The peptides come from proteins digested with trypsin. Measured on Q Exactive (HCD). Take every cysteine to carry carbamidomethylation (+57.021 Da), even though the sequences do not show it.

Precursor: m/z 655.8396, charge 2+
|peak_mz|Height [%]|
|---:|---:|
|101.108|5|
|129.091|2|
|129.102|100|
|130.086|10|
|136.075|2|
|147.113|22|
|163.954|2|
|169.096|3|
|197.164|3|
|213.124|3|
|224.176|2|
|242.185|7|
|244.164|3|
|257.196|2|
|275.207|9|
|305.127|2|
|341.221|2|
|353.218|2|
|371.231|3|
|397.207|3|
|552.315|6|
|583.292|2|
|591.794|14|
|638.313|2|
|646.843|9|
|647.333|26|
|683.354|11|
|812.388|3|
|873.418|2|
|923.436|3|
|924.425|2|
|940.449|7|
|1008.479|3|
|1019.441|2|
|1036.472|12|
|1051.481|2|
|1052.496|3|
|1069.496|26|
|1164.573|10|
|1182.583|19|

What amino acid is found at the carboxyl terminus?
Lysine (K)

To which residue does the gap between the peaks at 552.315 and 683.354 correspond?
That is a gap of 131.039, so it matches methionine (M) (residue mass 131.040).

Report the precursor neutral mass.
1309.665 Da, found by subtracting 1.00728 from the m/z and multiplying the difference by 2.

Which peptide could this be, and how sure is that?
* KLEQEMGGYKK 99%

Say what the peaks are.
a1	101.108
y1-H2O	129.102
y1-NH3	130.086
Imm-Y	136.075
y1	147.113
b2-H2O	224.176
b2	242.185
y2-H2O	257.196
y2	275.207
b3-H2O	353.218
b3	371.231
y5	552.315
y10 2+	591.794
precursor-H2O 2+	646.843
precursor-NH3 2+	647.333
y6	683.354
y7	812.388
b8	873.418
y8-NH3	923.436
y8	940.449
a9	1008.479
b9-NH3	1019.441
b9	1036.472
y9-H2O	1051.481
y9	1069.496
b10	1164.573
y10	1182.583

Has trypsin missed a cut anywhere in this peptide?
Yes; the enzyme missed 2, after K1 and K10.